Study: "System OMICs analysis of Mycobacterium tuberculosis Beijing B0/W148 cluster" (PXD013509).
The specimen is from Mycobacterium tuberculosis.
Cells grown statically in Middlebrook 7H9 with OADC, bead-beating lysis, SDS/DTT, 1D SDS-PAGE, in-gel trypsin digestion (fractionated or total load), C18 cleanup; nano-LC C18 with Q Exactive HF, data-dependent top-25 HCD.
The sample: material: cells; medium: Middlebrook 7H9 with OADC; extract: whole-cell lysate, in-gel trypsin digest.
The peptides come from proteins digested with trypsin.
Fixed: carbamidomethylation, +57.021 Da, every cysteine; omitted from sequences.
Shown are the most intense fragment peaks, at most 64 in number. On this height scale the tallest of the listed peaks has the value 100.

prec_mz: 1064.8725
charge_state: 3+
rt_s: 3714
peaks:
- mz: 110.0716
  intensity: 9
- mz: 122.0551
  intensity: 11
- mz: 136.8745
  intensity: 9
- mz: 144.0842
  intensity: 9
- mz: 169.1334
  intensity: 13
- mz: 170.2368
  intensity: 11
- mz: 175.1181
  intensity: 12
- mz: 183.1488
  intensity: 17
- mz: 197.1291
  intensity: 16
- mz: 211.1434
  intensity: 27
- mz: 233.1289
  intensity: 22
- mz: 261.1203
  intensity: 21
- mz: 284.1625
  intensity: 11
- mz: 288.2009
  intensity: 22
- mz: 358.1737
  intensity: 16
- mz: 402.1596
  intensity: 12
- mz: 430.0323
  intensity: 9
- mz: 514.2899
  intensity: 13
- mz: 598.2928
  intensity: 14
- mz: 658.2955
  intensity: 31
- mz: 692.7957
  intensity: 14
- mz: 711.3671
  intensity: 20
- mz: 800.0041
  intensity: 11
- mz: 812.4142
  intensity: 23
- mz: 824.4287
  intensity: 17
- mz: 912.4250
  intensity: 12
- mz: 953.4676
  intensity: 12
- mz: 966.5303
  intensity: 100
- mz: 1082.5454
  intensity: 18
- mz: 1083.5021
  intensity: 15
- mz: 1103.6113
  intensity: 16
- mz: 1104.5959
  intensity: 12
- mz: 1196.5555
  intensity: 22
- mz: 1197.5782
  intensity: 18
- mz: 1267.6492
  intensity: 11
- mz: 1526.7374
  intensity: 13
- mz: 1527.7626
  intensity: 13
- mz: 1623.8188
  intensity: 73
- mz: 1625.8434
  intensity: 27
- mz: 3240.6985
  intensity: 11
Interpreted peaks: 966.5303 (y9) | 1623.8188 (y14) | 658.2955 (int PPYYH) | 211.1434 (b2) | 812.4142 (y14^2) | 1196.5555 (b11) | 288.2009 (y2) | 233.1289 (int PY-28) | 261.1203 (int PY) | 711.3671 (b7) | 1082.5454 (b10) | 183.1488 (a2) | 197.1291 (int PV) | 358.1737 (int PPY) | 514.2899 (y4) | 169.1334 (int PV-28) | 175.1181 (y1) | 402.1596 (int SDAQ) | 284.1625 (y5-18^2) | 110.0716 (immonium H)
Assignment: IPVSDAQLEENPYLPPYYHPGLNAPEIR (confidence 90%)
Molecular formula: C147H218N36O44
Mass error: +0.9 ppm
Backbone bonds with an ion: 9 of 27
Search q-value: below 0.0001
Measured neutral mass: 3191.596 Da
Residues whose order the peaks leave open: I1-P2, V3-Q7, L8-E10, P12-L14, P15-H19, P20-A24, P25-E26